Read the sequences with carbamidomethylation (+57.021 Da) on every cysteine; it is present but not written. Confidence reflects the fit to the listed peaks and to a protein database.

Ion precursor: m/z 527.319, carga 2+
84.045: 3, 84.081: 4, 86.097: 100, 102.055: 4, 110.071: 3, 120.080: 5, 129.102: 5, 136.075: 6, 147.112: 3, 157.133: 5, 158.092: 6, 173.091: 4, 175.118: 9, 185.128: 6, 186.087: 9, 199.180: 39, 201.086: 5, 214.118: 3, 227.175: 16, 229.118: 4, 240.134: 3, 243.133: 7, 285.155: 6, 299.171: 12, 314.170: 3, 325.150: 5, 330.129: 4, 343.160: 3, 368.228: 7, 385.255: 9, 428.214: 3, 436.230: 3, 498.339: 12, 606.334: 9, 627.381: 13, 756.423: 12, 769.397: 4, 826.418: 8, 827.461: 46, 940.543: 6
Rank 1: LLAEELPLR, 0.99
PTMs: none | Monoisotopic mass: 1052.6230 Da | Bond coverage: 7 of 8 | Source protein: Dystrophin (Dmd, P11531) | Protein positions: 2255-2263 | Taxon: Mus musculus
Identified fragments:
84.045 → Imm-E-18
86.097 → Imm-L/I
102.055 → Imm-E
157.133 → internal LA-28
158.092 → y1-17
173.091 → internal AE-28
175.118 → y1
185.128 → internal LA
199.180 → a2
201.086 → internal AE
227.175 → b2
243.133 → internal EL
314.170 → internal LAE
330.129 → internal AEE
368.228 → y3-17
385.255 → y3
498.339 → y4
627.381 → y5
756.423 → y6
827.461 → y7
940.543 → y8

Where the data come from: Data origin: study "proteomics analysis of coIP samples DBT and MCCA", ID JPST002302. This sample is of Mus musculus origin. Sample conditions: treatment: anti-MCCA antibody pull-down. Proteolysis: trypsin. Spectra were acquired by HCD fragmentation; the instrument was Q Exactive.